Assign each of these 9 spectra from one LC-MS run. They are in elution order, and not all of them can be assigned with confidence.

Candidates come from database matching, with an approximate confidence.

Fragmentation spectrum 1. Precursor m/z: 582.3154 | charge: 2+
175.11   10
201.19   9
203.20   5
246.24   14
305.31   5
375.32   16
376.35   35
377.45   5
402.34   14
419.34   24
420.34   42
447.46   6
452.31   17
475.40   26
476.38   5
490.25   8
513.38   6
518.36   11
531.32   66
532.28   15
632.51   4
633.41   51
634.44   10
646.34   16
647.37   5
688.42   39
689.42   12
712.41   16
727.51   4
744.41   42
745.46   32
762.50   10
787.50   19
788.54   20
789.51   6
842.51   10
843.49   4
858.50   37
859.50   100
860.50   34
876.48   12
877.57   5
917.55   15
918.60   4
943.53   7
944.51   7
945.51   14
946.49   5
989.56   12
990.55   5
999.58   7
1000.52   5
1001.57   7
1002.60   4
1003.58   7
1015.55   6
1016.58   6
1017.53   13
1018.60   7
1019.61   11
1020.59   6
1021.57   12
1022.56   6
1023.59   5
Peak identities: 175.11 = y1 | 402.34 = y3 | 531.32 = y4 | 646.34 = y5 | 745.46 = y6 | 419.34 = b1 | 518.36 = b2 | 633.41 = b3 | 762.50 = b4 | 876.48 = b5 | 989.56 = b6 | 513.38 = y4-18 | 727.51 = y6-18 | 744.41 = b4-18 | 858.50 = b5-18 | 859.50 = b5-17 | 490.25 = a2 | 532.28 = y4 isotope | 634.44 = b3 isotope | 647.37 = y5 isotope | 860.50 = b5-17 isotope | 877.57 = b5 isotope | 990.55 = b6 isotope
Rank 1: [+304.2054]-NVDENIR, 80%

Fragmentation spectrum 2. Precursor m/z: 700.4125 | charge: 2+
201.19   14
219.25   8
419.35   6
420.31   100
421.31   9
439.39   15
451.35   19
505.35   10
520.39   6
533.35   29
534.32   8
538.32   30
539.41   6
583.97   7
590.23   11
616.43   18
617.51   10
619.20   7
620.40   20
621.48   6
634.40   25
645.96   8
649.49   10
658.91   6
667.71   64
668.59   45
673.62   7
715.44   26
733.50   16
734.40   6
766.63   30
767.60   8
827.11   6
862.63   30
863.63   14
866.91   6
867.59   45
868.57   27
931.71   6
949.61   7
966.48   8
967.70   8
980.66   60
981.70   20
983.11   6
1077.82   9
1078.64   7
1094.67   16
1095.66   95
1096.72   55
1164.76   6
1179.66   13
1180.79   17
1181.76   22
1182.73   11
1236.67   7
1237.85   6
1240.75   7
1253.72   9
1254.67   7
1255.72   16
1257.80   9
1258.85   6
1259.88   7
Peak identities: 451.35 = y1 | 538.32 = y2 | 766.63 = y4 | 867.59 = y5 | 980.66 = y6 | 420.31 = b1 | 533.35 = b2 | 634.40 = b3 | 733.50 = b4 | 862.63 = b5 | 949.61 = b6 | 520.39 = y2-18 | 649.49 = y3-18 | 616.43 = b3-18 | 715.44 = b4-18 | 931.71 = b6-18 | 505.35 = a2 | 421.31 = b1 isotope | 534.32 = b2 isotope | 539.41 = y2 isotope | 617.51 = b3-18 isotope | 734.40 = b4 isotope | 767.60 = y4 isotope | 863.63 = b5 isotope | 868.57 = y5 isotope | 981.70 = y6 isotope
Rank 1: [+304.2054]-DITVESK[+304.2054], 95%
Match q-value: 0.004

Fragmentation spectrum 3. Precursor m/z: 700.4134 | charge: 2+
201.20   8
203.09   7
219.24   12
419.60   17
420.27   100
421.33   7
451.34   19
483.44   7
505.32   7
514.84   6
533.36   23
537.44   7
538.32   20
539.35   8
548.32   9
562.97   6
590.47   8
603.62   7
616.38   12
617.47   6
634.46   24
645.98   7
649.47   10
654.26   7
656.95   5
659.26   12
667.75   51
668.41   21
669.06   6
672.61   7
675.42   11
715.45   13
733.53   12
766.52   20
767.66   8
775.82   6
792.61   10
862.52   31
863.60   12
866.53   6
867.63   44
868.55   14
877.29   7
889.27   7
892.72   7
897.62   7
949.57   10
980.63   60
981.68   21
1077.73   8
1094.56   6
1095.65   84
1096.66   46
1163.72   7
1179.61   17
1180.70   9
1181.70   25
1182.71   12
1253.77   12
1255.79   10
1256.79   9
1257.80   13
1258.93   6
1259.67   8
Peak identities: 451.34 = y1 | 538.32 = y2 | 766.52 = y4 | 867.63 = y5 | 980.63 = y6 | 420.27 = b1 | 533.36 = b2 | 634.46 = b3 | 733.53 = b4 | 862.52 = b5 | 949.57 = b6 | 649.47 = y3-18 | 616.38 = b3-18 | 715.45 = b4-18 | 505.32 = a2 | 421.33 = b1 isotope | 539.35 = y2 isotope | 617.47 = b3-18 isotope | 767.66 = y4 isotope | 863.60 = b5 isotope | 868.55 = y5 isotope | 981.68 = y6 isotope
Rank 1: [+304.2054]-DITVESK[+304.2054], 95%
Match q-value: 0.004

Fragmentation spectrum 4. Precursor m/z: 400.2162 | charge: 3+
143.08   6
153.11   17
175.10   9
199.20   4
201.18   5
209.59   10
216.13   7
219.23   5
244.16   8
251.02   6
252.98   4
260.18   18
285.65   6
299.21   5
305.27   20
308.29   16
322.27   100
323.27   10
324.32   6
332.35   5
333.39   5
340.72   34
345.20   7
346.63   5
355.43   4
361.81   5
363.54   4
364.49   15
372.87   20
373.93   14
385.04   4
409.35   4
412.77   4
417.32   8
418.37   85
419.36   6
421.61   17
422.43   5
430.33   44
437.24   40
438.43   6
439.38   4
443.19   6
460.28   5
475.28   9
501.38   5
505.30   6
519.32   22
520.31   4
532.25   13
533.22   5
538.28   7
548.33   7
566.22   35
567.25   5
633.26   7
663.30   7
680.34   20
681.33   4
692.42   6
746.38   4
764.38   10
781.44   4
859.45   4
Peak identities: 175.10 = y1 | 322.27 = y2 | 437.24 = y3 | 566.22 = y4 | 680.34 = y5 | 340.72 = y5^2 | 781.44 = y6 | 418.37 = b1 | 519.32 = b2 | 260.18 = b2^2 | 305.27 = y2-17 | 764.38 = y6-17 | 501.38 = b2-18 | 372.87 = b4-18^2 | 859.45 = b5-18 | 430.33 = b5-18^2 | 419.36 = b1 isotope | 438.43 = y3 isotope | 520.31 = b2 isotope | 567.25 = y4 isotope | 681.33 = y5 isotope
Rank 1: [+304.2054]-LTNEDFR, 95%
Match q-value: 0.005

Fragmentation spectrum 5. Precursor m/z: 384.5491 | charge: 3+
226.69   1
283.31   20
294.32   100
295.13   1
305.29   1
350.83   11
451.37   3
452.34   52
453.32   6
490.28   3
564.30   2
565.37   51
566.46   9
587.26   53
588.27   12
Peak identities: 490.28 = y4 | 587.26 = y5 | 294.32 = y5^2 | 350.83 = y6^2 | 452.34 = b1 | 565.37 = b2 | 283.31 = b2^2 | 453.32 = b1 isotope | 566.46 = b2 isotope | 588.27 = y5 isotope
Rank 1: [+304.2054]-FLPDEAR, 95%
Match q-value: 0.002

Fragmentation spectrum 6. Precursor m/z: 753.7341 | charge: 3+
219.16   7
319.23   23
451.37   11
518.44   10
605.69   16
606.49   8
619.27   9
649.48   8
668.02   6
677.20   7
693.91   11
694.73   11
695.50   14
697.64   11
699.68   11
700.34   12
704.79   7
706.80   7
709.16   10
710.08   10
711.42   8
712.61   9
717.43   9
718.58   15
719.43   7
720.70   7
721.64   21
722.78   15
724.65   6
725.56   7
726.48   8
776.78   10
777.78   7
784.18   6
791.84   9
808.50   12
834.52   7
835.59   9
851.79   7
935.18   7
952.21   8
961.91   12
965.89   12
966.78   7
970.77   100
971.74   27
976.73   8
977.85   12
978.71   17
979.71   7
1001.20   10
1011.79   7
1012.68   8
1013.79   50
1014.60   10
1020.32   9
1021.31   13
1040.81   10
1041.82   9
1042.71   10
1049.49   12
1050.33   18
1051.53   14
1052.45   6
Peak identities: 726.48 = y12^2 | 695.50 = b3 | 808.50 = b4 | 978.71 = b14^2 | 710.08 = b10-18^2
Rank 1: [+304.2054]-ENFLEVGTLERYTVER, 40%

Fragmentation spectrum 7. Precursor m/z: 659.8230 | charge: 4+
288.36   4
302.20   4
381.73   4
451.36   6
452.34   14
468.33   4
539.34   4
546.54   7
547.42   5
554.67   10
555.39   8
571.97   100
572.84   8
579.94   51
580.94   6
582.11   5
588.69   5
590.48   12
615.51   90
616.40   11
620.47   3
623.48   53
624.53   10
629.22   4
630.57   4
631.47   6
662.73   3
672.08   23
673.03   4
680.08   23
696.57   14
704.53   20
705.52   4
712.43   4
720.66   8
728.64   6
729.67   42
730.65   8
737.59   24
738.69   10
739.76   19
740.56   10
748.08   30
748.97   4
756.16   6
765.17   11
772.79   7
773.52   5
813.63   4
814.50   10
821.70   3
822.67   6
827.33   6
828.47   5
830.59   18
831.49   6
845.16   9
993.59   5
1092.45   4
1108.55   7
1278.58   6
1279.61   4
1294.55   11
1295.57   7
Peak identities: no ion series assigned
Rank 1: unidentified

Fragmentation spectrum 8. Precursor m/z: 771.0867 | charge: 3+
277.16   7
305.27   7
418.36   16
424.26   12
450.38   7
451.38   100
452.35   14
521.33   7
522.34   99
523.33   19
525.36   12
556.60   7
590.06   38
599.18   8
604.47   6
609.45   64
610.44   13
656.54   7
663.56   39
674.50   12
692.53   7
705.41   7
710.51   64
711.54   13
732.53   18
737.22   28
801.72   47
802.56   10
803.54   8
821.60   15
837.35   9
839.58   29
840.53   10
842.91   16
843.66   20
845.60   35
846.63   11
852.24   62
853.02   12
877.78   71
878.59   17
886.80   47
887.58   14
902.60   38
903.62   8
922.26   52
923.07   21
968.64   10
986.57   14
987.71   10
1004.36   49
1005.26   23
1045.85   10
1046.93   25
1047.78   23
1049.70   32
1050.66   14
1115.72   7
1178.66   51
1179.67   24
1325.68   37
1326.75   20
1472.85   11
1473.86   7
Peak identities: 451.38 = y1 | 522.34 = y2 | 609.45 = y3 | 305.27 = y3^2 | 710.51 = y4 | 839.58 = y5 | 986.57 = y6 | 705.41 = y9^2 | 418.36 = b1 | 604.47 = b3 | 732.53 = b4 | 845.60 = b5 | 902.60 = b6 | 1049.70 = b7 | 525.36 = b7^2 | 1178.66 = b8 | 590.06 = b8^2 | 1325.68 = b9 | 663.56 = b9^2 | 1472.85 = b10 | 737.22 = b10^2 | 801.72 = b11^2 | 852.24 = b12^2 | 692.53 = y4-18 | 821.60 = y5-18 | 968.64 = y6-18 | 1115.72 = y7-18 | 842.91 = b12-18^2 | 886.80 = b13-18^2 | 922.26 = b14-18^2 | 452.35 = y1 isotope | 523.33 = y2 isotope | 610.44 = y3 isotope | 711.54 = y4 isotope | 840.53 = y5 isotope | 846.63 = b5 isotope | 903.62 = b6 isotope | 987.71 = y6 isotope | 1050.66 = b7 isotope | 1179.67 = b8 isotope | 1326.75 = b9 isotope | 1473.86 = b10 isotope
Rank 1: [+304.2054]-LGEQLGFEFFETSAK[+304.2054], 99%
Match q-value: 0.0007

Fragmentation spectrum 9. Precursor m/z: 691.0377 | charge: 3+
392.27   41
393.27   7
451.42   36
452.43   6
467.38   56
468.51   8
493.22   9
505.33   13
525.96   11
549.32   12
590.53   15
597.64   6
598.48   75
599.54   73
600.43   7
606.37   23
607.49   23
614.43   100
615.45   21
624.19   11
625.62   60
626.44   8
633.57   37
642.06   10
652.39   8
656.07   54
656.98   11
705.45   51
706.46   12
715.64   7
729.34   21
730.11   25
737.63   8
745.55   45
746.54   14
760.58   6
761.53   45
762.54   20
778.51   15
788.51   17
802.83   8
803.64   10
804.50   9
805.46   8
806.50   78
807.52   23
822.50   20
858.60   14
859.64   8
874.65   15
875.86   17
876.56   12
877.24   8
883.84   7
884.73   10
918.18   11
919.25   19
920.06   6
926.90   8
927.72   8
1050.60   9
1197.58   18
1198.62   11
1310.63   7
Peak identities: 451.42 = y1 | 614.43 = y2 | 761.53 = y3 | 876.56 = y4 | 705.45 = y9^2 | 549.32 = b2 | 598.48 = b8^2 | 1310.63 = b9 | 656.07 = b9^2 | 729.34 = b10^2 | 858.60 = y4-18 | 615.45 = y2 isotope | 762.54 = y3 isotope | 859.64 = y4-18 isotope
Rank 1: [+304.2054]-M[+15.9949]PLDAYALDFYK[+304.2054], 95%
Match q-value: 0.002

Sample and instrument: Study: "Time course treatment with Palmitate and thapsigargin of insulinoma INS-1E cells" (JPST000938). Sample: Rattus rattus. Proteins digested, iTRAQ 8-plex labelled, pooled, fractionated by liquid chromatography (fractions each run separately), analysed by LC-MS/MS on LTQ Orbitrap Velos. Conditions of this sample: material: INS-1E insulinoma cells; strain: INS-1E. Digestion protease: trypsin. The mass spectrometer used was LTQ Orbitrap Velos, with CID as the fragmentation method. Fragments were measured at unit resolution, so match them within 0.5 m/z.